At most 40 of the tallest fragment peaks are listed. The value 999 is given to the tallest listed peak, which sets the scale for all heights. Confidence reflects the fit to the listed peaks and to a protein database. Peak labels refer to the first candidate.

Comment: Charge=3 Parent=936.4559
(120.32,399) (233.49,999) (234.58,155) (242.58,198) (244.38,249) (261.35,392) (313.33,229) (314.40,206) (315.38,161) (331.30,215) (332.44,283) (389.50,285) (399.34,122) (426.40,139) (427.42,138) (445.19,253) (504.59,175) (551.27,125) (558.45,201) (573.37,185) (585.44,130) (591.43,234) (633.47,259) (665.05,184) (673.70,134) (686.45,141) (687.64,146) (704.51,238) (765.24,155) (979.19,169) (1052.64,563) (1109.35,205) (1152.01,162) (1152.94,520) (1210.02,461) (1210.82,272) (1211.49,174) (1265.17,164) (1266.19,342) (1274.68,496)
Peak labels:
332.44	y_3 +QGK
445.19	y_4 +I
558.45	y_5 +L
673.70	y_6 +D
979.19	y_17^2
1052.64	y_18^2 +F
1109.35	y_19^2 +I
1152.94	y_20^2 +S
1210.02	y_21^2 +D
261.35	b_2 +FI
389.50	b_3 +Q
504.59	b_4 +D
591.43	b_5 +S
704.51	b_6 +I
426.40	b_7^2 +F
573.37	b_5-H2O
686.45	b_6-H2O
233.49	a_2
765.24	b_13-H2O^2 or y_13^2
120.32	F immonium
Sequence: FIQDSIFGLC(+57.02)PHMTEDN(+0.98)KDLIQGK [favoured] or FIQDSIFGLC(+57.02)PHMTEDNKDLIQGK picked at isotope +1 [outside chance]
Either deamidation, or the instrument picked a heavier isotope.
Observed mass: 2806.346 Da

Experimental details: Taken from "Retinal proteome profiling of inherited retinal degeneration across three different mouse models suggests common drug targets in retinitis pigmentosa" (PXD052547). Sample from Mus musculus. Sample conditions: material: retina; genotype: RhoP23H/WT heterozygous; health: retinitis pigmentosa model (autosomal dominant). The protease here was trypsin. For these measurements the instrument was Orbitrap Fusion Lumos and fragmentation was done by HCD. Fragment tolerance: 0.5 m/z.